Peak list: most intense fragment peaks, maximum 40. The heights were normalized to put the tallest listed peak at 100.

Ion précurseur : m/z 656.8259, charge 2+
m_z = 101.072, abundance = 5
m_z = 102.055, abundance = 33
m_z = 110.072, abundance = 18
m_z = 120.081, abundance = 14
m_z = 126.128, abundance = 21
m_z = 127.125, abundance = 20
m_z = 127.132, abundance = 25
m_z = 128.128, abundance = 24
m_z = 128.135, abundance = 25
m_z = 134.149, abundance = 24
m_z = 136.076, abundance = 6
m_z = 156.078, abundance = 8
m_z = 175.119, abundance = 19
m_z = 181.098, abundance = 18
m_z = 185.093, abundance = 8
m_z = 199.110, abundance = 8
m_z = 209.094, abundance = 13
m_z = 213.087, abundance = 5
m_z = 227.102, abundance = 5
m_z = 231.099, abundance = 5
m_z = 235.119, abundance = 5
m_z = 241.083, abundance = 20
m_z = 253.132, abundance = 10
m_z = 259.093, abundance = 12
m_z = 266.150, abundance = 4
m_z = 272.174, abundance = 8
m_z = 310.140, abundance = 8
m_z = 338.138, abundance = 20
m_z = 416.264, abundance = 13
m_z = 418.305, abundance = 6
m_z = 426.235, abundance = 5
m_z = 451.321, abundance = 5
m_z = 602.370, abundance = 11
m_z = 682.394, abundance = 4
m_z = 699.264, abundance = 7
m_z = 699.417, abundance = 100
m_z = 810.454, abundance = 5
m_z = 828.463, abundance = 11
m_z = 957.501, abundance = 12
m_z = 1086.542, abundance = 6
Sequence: EPEEEPSVAAVR
Match probability: 0.99
Runners-up: none
PTMs: none; Molecular formula: C55H89N15O22; Monoisotopic mass: 1311.6307 Da; Mass error: +5.0 ppm; Bond coverage: 7 of 11; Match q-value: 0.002; Measured neutral mass: 1311.637 Da; Residues the ladder does not order: E1-P2, S7-V8, A9-V11
Identified fragments: 175.119 is y1, 416.264 is y4, 602.370 is y6, 699.417 is y7, 828.463 is y8, 957.501 is y9, 1086.542 is y10, 227.102 is b2, 682.394 is y7-NH3, 810.454 is y8-H2O, 209.094 is b2-H2O, 338.138 is b3-H2O, 102.055 is a1, 199.110 is a2, 185.093 is internal PS, 231.099 is internal EE-CO, 241.083 is internal EE-H2O, 259.093 is internal EE, 426.235 is internal PSVAA

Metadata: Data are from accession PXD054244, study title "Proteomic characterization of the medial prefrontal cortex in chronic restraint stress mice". The sample comes from Mus musculus. Recorded for this sample: material: medial prefrontal cortex. Proteins were digested with trypsin. Acquired on Orbitrap Fusion Lumos.